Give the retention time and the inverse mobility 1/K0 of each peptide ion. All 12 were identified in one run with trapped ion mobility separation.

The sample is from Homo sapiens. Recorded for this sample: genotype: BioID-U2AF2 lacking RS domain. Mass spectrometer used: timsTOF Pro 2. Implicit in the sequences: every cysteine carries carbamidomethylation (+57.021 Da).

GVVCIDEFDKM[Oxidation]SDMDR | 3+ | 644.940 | 61.1 min | 0.862
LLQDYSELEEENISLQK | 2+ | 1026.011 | 74.5 min | 1.184
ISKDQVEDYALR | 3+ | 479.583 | 50.5 min | 0.818
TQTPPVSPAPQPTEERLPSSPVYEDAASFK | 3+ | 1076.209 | 70.9 min | 1.113
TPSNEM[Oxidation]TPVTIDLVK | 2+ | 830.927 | 65.4 min | 1.083
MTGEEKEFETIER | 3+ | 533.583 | 48.3 min | 0.824
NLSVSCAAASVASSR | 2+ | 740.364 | 55.6 min | 1.036
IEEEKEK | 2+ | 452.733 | 37.3 min | 0.827
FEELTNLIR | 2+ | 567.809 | 72.5 min | 0.915
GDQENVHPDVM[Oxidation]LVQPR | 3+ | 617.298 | 52.4 min | 0.867
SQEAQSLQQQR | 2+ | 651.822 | 30.8 min | 0.946
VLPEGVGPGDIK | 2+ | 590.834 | 57.3 min | 0.931